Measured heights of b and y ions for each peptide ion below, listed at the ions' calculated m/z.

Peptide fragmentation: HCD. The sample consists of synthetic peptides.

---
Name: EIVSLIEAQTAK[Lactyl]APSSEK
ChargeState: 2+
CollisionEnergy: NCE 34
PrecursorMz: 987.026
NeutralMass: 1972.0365
data:
  147.113: 26  # y1
  243.134: 36  # b2
  429.234: 25  # b4
  542.318: 15  # b5
  547.272: 100  # y5
  618.309: 39  # y6
  818.425: 23  # y7
  889.463: 23  # y8
  990.510: 21  # y9
  1189.606: 28  # y11
  1318.649: 48  # y12
  1431.733: 31  # y13

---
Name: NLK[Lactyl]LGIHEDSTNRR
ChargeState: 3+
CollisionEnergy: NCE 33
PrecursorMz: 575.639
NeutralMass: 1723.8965
data:
  175.119: 14  # y1
  228.134: 17  # b2
  317.175: 8  # y5++
  331.220: 1  # y2
  374.688: 3  # y6++
  428.250: 21  # b3
  439.210: 3  # y7++
  507.739: 13  # y8++
  541.334: 1  # b4
  546.311: 1  # y4
  564.281: 7  # y9++
  592.792: 65  # y10++
  633.343: 13  # y5
  640.828: 12  # b11++
  649.334: 100  # y11++
  748.370: 3  # y6
  749.392: 96  # y12++
  805.934: 7  # y13++
  877.412: 2  # y7
  977.541: 1  # b8
  1014.471: 1  # y8
  1092.568: 1  # b9

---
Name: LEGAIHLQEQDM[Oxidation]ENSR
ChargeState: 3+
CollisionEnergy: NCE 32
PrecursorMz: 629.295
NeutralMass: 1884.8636
data:
  175.119: 100  # y1
  243.134: 84  # b2
  253.122: 2  # y4++
  262.151: 7  # y2
  300.155: 10  # b3
  371.193: 9  # b4
  431.743: 3  # b8++
  484.277: 33  # b5
  496.264: 11  # b9++
  505.237: 16  # y4
  633.275: 3  # y10++
  652.272: 25  # y5
  691.324: 29  # b12++
  701.804: 12  # y11++
  734.420: 2  # b7
  758.346: 6  # y12++
  767.299: 8  # y6
  793.865: 3  # y13++
  822.376: 68  # y14++
  856.383: 5  # b15++
  886.897: 6  # y15++
  991.521: 5  # b9
  1152.459: 10  # y9
  1265.543: 12  # y10
  1381.642: 1  # b12
  1402.602: 3  # y11

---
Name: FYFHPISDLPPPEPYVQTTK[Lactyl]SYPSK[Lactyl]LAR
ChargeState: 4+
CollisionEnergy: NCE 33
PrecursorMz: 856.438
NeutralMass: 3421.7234
data:
  175.119: 33  # y1
  246.156: 8  # y2
  311.139: 4  # b2
  359.240: 3  # y3
  372.224: 18  # y6++
  453.756: 5  # y7++
  559.356: 6  # y4
  595.266: 17  # b4
  646.388: 9  # y5
  692.319: 6  # b5
  743.441: 100  # y6
  805.403: 5  # b6
  906.504: 28  # y7
  941.999: 5  # y15++
  993.536: 60  # y8
  1007.462: 40  # b8
  1065.023: 5  # b18++
  1092.559: 21  # y27+++
  1103.573: 47  # y18++
  1120.546: 79  # b9
  1193.652: 19  # y9
  1217.599: 9  # b10
  1294.700: 15  # y10
  1395.748: 9  # y11
  1523.806: 8  # y12
  1540.747: 10  # b13

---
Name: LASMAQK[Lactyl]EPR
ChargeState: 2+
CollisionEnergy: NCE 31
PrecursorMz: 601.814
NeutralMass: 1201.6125
data:
  175.119: 54  # y1
  185.128: 56  # b2
  272.172: 100  # y2
  365.198: 3  # y5++
  400.717: 13  # y6++
  401.214: 23  # y3
  403.201: 3  # b4
  466.231: 12  # b8++
  466.237: 12  # y7++
  474.238: 5  # b5
  509.753: 1  # y8++
  514.758: 1  # b9++
  545.271: 2  # y9++
  729.389: 56  # y5
  800.426: 92  # y6
  802.413: 1  # b7
  931.455: 27  # b8
  931.467: 27  # y7
  1018.499: 64  # y8
  1028.508: 1  # b9
  1089.536: 20  # y9

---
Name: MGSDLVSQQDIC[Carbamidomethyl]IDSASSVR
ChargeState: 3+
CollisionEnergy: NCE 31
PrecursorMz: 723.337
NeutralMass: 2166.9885
data:
  175.119: 98  # y1
  189.069: 1  # b2
  274.187: 17  # y2
  276.101: 7  # b3
  361.177: 2  # y7++
  361.219: 13  # y3
  391.128: 18  # b4
  448.251: 38  # y4
  504.212: 16  # b5
  519.289: 35  # y5
  603.281: 40  # b6
  606.321: 44  # y6
  611.790: 3  # y11++
  690.313: 6  # b7
  721.348: 100  # y7
  818.371: 6  # b8
  834.432: 63  # y8
  889.441: 3  # y16++
  946.430: 4  # b9
  994.462: 55  # y9
  1018.981: 3  # y19++
  1061.457: 27  # b10
  1107.546: 6  # y10
  1174.541: 5  # b11
  1222.573: 8  # y11
  1350.632: 4  # y12

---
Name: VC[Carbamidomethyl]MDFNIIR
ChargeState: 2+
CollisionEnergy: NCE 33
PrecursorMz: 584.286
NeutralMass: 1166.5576
data:
  175.119: 15  # y1
  260.106: 26  # b2
  288.203: 7  # y2
  401.287: 4  # y3
  506.174: 1  # b4
  515.330: 10  # y4
  534.752: 4  # y8++
  662.398: 39  # y5
  777.425: 57  # y6
  908.466: 100  # y7
  1068.496: 28  # y8

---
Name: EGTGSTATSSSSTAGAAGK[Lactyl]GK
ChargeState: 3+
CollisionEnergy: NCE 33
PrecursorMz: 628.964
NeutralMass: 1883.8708
data:
  147.113: 5  # y1
  187.071: 4  # b2
  204.134: 11  # y2
  288.119: 2  # b3
  345.140: 3  # b4
  366.206: 2  # y8++
  404.250: 7  # y3
  432.173: 3  # b5
  461.272: 37  # y4
  532.309: 42  # y5
  603.346: 21  # y6
  604.257: 12  # b7
  660.367: 100  # y7
  705.305: 3  # b8
  731.405: 39  # y8
  792.337: 3  # b9
  832.452: 14  # y9
  919.484: 9  # y10
  1006.516: 6  # y11
  1093.548: 3  # y12
  1180.580: 2  # y13

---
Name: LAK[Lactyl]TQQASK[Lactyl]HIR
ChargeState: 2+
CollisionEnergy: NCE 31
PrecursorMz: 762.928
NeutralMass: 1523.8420
data:
  175.119: 56  # y1
  185.128: 17  # b2
  288.203: 32  # y2
  385.245: 69  # b3
  425.262: 27  # y3
  486.292: 22  # b4
  520.286: 5  # y8++
  570.810: 20  # y9++
  625.378: 13  # y4
  670.868: 63  # y10++
  706.386: 25  # y11++
  712.410: 50  # y5
  742.409: 15  # b6
  783.447: 83  # y6
  813.446: 4  # b7
  911.506: 63  # y7
  1039.564: 72  # y8
  1100.595: 1  # b9
  1140.612: 100  # y9
  1237.654: 8  # b10
  1340.728: 7  # y10
  1411.765: 6  # y11